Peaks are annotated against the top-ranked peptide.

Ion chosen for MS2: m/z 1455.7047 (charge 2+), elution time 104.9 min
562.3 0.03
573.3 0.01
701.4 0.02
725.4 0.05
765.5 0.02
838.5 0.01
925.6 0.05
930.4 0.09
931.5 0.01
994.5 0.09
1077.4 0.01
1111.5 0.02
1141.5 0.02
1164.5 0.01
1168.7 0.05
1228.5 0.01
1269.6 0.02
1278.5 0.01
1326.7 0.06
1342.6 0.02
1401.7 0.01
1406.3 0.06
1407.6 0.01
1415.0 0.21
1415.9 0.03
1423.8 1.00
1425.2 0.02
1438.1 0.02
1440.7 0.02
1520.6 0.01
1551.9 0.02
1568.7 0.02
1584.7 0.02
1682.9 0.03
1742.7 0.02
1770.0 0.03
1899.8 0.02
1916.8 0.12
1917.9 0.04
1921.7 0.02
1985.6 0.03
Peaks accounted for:
y3 +GEK(+229.16) 562.3
y4 +Y 725.4
y5 +I 838.5
y6 +S 925.6
y8 +GE 1111.5
y9 +G 1168.7
y10 +T 1269.6
y11 +G 1326.7
y14 +NQN 1682.9
y15 +S 1770.0
y16 +F 1916.8
b7 994.5
b12 1584.7
b17 1985.6
y12-17 1423.8
y16-17 1899.8
y16 iso1 1917.9
Proposed peptide: (+229.16)-FM(+15.99)IQGGDFSNQNGTGGESIYGEK(+229.16)
Probability: 0.99
Theoretical neutral mass: 2909.3907 Da; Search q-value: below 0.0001; Protein match: Peptidyl-prolyl cis-trans isomerase D (Ppid, Q9CR16); Location: 80-102; Taxon: Mus musculus; Neutral mass: 2909.395 Da

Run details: This one is from Mus musculus. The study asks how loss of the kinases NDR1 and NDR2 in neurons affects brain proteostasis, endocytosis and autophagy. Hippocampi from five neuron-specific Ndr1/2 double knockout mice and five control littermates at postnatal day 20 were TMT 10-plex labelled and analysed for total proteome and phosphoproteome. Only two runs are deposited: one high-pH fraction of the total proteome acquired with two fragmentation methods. Recorded for this sample: strain: C57BL/6J background; material: hippocampus; time: postnatal day 20; extract: total proteome (phospho-enrichment flow-through), high-pH reversed-phase fraction; tmt mix: 5 control and 5 Ndr1/2 double knockout hippocampi; fraction: high-pH fraction 4. Cleaved with trypsin. Which instrument and fragmentation? Orbitrap Eclipse and CID. Fragment m/z values are accurate only to about 0.5.